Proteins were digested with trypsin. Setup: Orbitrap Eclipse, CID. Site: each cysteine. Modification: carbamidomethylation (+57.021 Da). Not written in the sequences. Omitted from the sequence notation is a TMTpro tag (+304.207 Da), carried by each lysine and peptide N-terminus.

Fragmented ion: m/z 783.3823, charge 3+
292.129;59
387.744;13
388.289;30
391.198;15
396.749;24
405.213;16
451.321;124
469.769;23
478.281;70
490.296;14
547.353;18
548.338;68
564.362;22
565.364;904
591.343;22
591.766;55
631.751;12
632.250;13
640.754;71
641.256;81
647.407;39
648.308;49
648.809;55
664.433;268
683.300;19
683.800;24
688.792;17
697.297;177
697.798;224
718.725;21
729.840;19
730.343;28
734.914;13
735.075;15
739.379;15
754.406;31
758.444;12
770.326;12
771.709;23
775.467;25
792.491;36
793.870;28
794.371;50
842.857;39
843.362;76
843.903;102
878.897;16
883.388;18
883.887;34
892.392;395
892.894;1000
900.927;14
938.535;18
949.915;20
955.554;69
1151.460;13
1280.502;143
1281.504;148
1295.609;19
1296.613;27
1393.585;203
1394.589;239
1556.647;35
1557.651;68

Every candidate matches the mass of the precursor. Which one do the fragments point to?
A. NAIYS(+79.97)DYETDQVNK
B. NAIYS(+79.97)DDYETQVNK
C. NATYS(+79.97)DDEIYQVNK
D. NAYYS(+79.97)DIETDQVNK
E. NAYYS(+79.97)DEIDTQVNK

C: NATYS(+79.97)DDEIYQVNK. Matches (b and y ions) = 7 for A, 7 for B, 14 for C, 7 for D and 7 for E.

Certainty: almost certain, 99%
Assignments:
ion	m/z
y1	451.32
y2	565.36
y3	664.43
y4	792.49
y4^2+	396.75
y5	955.55
y5^2+	478.28
b2	490.30
b3	591.34
b4	754.41
b7	1151.46
b8	1280.50
b9	1393.59
b10	1556.65
y2-H2O	547.35
y2-NH3	548.34
y3-NH3	647.41
y4-NH3	775.47
y5-NH3	938.54
y5-NH3^2+	469.77
b9-H3PO4	1295.61
internal YQV	391.20
internal IYQ	405.21
b8 isotope	1281.50
b9-H3PO4 isotope	1296.61
b9 isotope	1394.59